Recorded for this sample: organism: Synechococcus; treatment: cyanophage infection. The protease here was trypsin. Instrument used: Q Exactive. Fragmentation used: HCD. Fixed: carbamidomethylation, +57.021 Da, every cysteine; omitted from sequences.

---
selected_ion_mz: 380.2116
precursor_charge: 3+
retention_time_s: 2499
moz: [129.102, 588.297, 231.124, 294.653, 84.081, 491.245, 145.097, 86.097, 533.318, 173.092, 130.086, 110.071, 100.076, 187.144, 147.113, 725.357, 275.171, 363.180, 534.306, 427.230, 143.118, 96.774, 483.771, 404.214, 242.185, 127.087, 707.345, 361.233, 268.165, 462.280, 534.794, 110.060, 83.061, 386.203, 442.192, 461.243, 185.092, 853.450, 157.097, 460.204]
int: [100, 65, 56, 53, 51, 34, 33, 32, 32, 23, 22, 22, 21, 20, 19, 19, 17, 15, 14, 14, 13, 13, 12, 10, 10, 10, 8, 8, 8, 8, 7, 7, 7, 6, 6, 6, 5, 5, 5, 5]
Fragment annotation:
- y1 +K, 147.113
- y3 +GA, 275.171
- y4 +E, 404.214
- y5 +S, 491.245
- y6 +P, 588.297
- y6²⁺, 294.653
- y7 +H, 725.357
- y7²⁺, 363.180
- y8 +K, 853.450
- y8²⁺, 427.230
- y9²⁺ +I, 483.771
- b2 +AT, 173.092
- b9²⁺, 461.243
- y1-H2O, 129.102
- y1-NH3, 130.086
- y4-H2O, 386.203
- y7-H2O, 707.345
- b3-H2O, 268.165
- b5-H2O, 533.318
- a2, 145.097
- internal PS-CO, 157.097
- internal PS, 185.092
- internal IK, 242.185
- internal PSEGA, 442.192
- imm. K-NH3, 84.081
- imm. L/I, 86.097
- imm. H, 110.071
Proposed sequence: ATIKHPSEGAK 0.99
Mods: none
Formula: C49H83N15O16
Precursor error: -1.1 ppm
Explained intensity: 77%
Bonds covered: 9 of 10
Observed mass: 1137.613 Da
Residues whose order the peaks leave open: A1-T2